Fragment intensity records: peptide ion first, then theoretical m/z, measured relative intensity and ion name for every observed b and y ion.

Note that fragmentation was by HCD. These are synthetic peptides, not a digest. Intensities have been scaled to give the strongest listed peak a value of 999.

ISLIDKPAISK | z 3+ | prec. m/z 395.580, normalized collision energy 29
1) {147.113, 210} y1
2) {201.123, 829} b2
3) {234.145, 430} y2
4) {258.163, 80} y5(2+)
5) {314.207, 70} b3
6) {322.211, 90} y6(2+)
7) {347.229, 120} y3
8) {379.724, 130} y7(2+)
9) {418.266, 110} y4
10) {436.266, 470} y8(2+)
11) {492.808, 190} y9(2+)
12) {515.319, 999} y5
13) {536.324, 340} y10(2+)
14) {643.414, 390} y6
15) {758.441, 909} y7
16) {838.503, 70} b8
17) {871.525, 490} y8

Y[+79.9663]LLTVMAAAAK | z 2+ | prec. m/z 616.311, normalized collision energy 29
1) {147.113, 70} y1
2) {218.150, 60} y2
3) {289.187, 80} y3
4) {357.121, 539} b2
5) {360.224, 70} y4
6) {431.261, 120} y5
7) {470.205, 120} b3
8) {562.302, 500} y6
9) {571.253, 100} b4
10) {661.370, 450} y7
11) {670.321, 10} b5
12) {762.418, 999} y8
13) {875.502, 739} y9
14) {988.586, 30} y10

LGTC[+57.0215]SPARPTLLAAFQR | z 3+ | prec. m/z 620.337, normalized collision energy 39
1) {171.113, 270} b2
2) {175.119, 490} y1
3) {272.160, 100} b3
4) {303.178, 60} y2
5) {450.246, 100} y3
6) {521.283, 230} y4
7) {586.849, 60} y10(2+)
8) {592.320, 390} y5
9) {622.367, 80} y11(2+)
10) {670.893, 999} y12(2+)
11) {705.404, 290} y6
12) {714.410, 949} y13(2+)
13) {794.425, 579} y14(2+)
14) {818.488, 60} y7
15) {844.949, 180} y15(2+)
16) {873.459, 849} y16(2+)
17) {919.536, 40} y8
18) {1016.589, 569} y9
19) {1041.515, 50} b10
20) {1154.599, 50} b11
21) {1267.683, 20} b12

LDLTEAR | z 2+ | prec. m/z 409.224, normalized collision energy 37
1) {175.119, 529} y1
2) {229.118, 320} b2
3) {246.156, 999} y2
4) {375.199, 230} y3
5) {476.246, 609} y4
6) {589.330, 879} y5
7) {643.330, 10} b6
8) {704.357, 689} y6

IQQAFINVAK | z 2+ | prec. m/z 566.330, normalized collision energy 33
1) {147.113, 999} y1
2) {218.150, 100} y2
3) {242.150, 250} b2
4) {317.218, 50} y3
5) {370.208, 40} b3
6) {431.261, 200} y4
7) {441.246, 20} b4
8) {544.345, 160} y5
9) {691.414, 160} y6
10) {762.451, 230} y7
11) {890.509, 280} y8
12) {985.547, 569} b9
13) {1018.568, 20} y9

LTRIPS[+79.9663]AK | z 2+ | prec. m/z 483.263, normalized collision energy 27
1) {147.113, 999} y1
2) {215.139, 160} b2
3) {218.150, 280} y2
4) {371.240, 340} b3
5) {482.201, 90} y4
6) {484.324, 899} b4
7) {581.377, 60} b5
8) {751.386, 300} y6

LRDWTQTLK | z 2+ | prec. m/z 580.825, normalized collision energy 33
1) {147.113, 719} y1
2) {260.197, 410} y2
3) {270.192, 90} b2
4) {336.677, 30} b5(2+)
5) {361.245, 220} y3
6) {385.219, 150} b3
7) {400.706, 90} b6(2+)
8) {451.230, 120} b7(2+)
9) {489.303, 50} y4
10) {571.299, 140} b4
11) {590.351, 50} y5
12) {672.346, 400} b5
13) {776.430, 100} y6
14) {800.405, 699} b6
15) {891.457, 120} y7
16) {901.453, 999} b7
17) {1014.537, 490} b8

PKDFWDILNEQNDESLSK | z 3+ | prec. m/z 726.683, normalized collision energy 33
1) {147.113, 150} y1
2) {226.155, 180} b2
3) {234.145, 450} y2
4) {341.182, 110} b3
5) {347.229, 160} y3
6) {395.182, 240} b6(2+)
7) {396.690, 10} y7(2+)
8) {434.261, 350} y4
9) {451.724, 260} b7(2+)
10) {460.720, 30} y8(2+)
11) {488.250, 110} b4
12) {508.266, 30} b8(2+)
13) {563.304, 290} y5
14) {565.287, 30} b9(2+)
15) {582.262, 20} y10(2+)
16) {629.809, 90} b10(2+)
17) {638.804, 40} y11(2+)
18) {674.330, 240} b5
19) {678.330, 330} y6
20) {789.357, 659} b6
21) {792.373, 729} y7
22) {902.441, 999} b7
23) {920.432, 360} y8
24) {1015.525, 270} b8
25) {1049.475, 300} y9
26) {1163.517, 460} y10
27) {1258.610, 40} b10
28) {1276.602, 100} y11

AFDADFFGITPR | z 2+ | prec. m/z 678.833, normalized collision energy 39
1) {175.119, 240} y1
2) {219.113, 699} b2
3) {272.172, 559} y2
4) {334.140, 999} b3
5) {373.219, 480} y3
6) {405.177, 60} b4
7) {419.235, 60} y7(2+)
8) {486.303, 120} y4
9) {520.204, 80} b5
10) {543.325, 859} y5
11) {667.272, 10} b6
12) {690.393, 759} y6
13) {837.462, 769} y7
14) {952.489, 460} y8
15) {1023.526, 340} y9
16) {1138.553, 529} y10

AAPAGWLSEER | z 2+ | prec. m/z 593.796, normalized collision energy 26
1) {143.081, 20} b2
2) {240.134, 20} b3
3) {304.162, 20} y2
4) {311.171, 10} b4
5) {368.193, 10} b5
6) {520.236, 50} y4
7) {522.759, 999} y9(2+)
8) {554.272, 10} b6
9) {558.278, 30} y10(2+)
10) {633.320, 60} y5
11) {819.400, 30} y6
12) {876.421, 120} y7
13) {947.458, 50} y8
14) {1044.511, 50} y9

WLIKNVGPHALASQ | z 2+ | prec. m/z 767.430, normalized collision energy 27
1) {147.076, 240} y1
2) {234.108, 330} y2
3) {300.171, 999} b2
4) {305.146, 120} y3
5) {413.255, 190} b3
6) {418.230, 140} y4
7) {489.267, 110} y5
8) {523.301, 310} b9(2+)
9) {541.350, 50} b4
10) {558.819, 719} b10(2+)
11) {561.307, 110} y11(2+)
12) {615.361, 669} b11(2+)
13) {617.849, 360} y12(2+)
14) {626.326, 60} y6
15) {650.880, 819} b12(2+)
16) {655.393, 120} b5
17) {674.391, 120} y13(2+)
18) {694.396, 380} b13(2+)
19) {723.378, 170} y7
20) {754.461, 250} b6
21) {780.400, 370} y8
22) {811.482, 100} b7
23) {879.468, 110} y9
24) {908.535, 10} b8
25) {993.511, 280} y10
26) {1045.594, 100} b9
27) {1116.631, 130} b10
28) {1121.606, 310} y11
29) {1229.715, 70} b11
30) {1234.690, 220} y12
31) {1300.752, 60} b12
32) {1347.774, 20} y13
33) {1387.784, 30} b13

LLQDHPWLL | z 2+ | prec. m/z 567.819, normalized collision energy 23
1) {132.102, 350} y1
2) {227.175, 440} b2
3) {245.186, 240} y2
4) {355.234, 60} b3
5) {445.730, 340} b7(2+)
6) {454.735, 90} y7(2+)
7) {502.272, 559} b8(2+)
8) {511.277, 90} y8(2+)
9) {528.318, 150} y4
10) {607.320, 170} b5
11) {665.377, 40} y5
12) {704.373, 30} b6
13) {780.404, 180} y6
14) {890.452, 829} b7
15) {908.462, 999} y7
16) {1003.536, 689} b8
17) {1021.547, 190} y8